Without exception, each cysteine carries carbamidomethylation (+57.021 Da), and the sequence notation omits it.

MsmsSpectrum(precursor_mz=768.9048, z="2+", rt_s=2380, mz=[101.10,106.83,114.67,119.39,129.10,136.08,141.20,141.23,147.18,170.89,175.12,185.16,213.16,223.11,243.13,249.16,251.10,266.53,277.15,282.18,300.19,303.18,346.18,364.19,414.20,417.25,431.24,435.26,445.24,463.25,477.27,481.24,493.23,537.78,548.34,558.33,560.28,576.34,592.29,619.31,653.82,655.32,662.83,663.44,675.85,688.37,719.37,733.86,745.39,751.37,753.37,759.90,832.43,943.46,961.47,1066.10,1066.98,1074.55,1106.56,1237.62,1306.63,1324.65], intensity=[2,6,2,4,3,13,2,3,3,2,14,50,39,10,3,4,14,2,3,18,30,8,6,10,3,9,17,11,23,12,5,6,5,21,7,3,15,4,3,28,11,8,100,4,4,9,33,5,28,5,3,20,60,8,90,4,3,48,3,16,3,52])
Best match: VLSYIESGKEQGAR
Estimated probability: 0.99
Mods: none
Elemental formula: C66H109N19O23
Theoretical neutral mass: 1535.7944 Da
Mass error: +0.4 ppm
Matched intensity: 91%
Backbone bonds with an ion: 12 of 13
Neutral mass: 1535.795 Da
Residues the ladder does not order: G12-A13
Fragment matches: y(1)+ (175.12), y(3)+ (303.18), y(4)+ (431.24), y(5)+ (560.28), y(6)+ (688.37), y(7)+ (745.39), y(8)+ (832.43), y(9)+ (961.47), y(9)++ (481.24), y(10)+ (1074.55), y(10)++ (537.78), y(11)+ (1237.62), y(11)++ (619.31), y(12)+ (1324.65), y(12)++ (662.83), y(13)++ (719.37), b(2)+ (213.16), b(3)+ (300.19), b(4)+ (463.25), b(5)+ (576.34), y(4)-NH3+ (414.20), y(9)-H2O+ (943.46), y(12)-H2O+ (1306.63), y(12)-H2O++ (653.82), b(3)-H2O+ (282.18), b(4)-H2O+ (445.24), b(5)-H2O+ (558.33), a(2)+ (185.16), a(4)+ (435.26), a(5)+ (548.34), parent-H2O++ (759.90), int SY-CO (223.11), int IE (243.13), int YI-CO (249.16), int SY (251.10), int YI (277.15), int LSY-H2O (346.18), int LSY (364.19), int LSYI (477.27), int SYIE (493.23), imm. Y (136.08)

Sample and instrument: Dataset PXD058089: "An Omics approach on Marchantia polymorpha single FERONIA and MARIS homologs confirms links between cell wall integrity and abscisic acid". In terms of species, the sample is from Marchantia polymorpha. Recorded for this sample: run type: fraction series; material: thallus with rhizoids; pooled conditions: Tak-1, Tak-2, Mpfer-1, Mpmri-1; extract: strong cation exchange fractionation; fraction: SCX fraction 8. Proteolysis: trypsin. How were the spectra acquired? On Q Exactive Plus, using HCD.